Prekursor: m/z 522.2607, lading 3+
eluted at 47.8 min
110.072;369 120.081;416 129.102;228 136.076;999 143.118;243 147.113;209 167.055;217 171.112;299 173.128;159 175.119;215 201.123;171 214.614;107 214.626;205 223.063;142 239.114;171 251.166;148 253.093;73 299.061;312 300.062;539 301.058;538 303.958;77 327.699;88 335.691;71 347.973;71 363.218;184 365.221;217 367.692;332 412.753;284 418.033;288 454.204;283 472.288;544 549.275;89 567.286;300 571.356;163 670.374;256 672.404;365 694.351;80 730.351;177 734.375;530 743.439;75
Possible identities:
1. THNTLYTPEM[+15.9949]LTK - secure
Calculated mass: 1563.7603 Da
Precursor mass error: -0.0 ppm
Intensity explained: 39%
Bonds covered: 6 of 12
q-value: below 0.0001
Source protein: Exportin-5 (Xpo5, Q924C1)
Position in protein: 782-794
Protein's organism: Mus musculus
Fragment assignments:
110.072 → immonium H
129.102 → y1-H2O
136.076 → immonium Y
147.113 → y1
239.114 → b2
335.691 → y6-CH4SO++
367.692 → y6++
454.204 → b4
549.275 → b5-H2O
567.286 → b5
670.374 → y6-CH4SO
730.351 → b6
734.375 → y6

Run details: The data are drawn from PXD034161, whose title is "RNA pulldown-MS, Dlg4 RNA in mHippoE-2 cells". Sample organism: Mus musculus. Experimental condition: strain: mHippoE-2; material: hippocampal cell line lysate; extract: RNA pulldown, streptavidin-agarose, biotin elution. The sample was digested using trypsin. Instrument of acquisition: Q Exactive HF.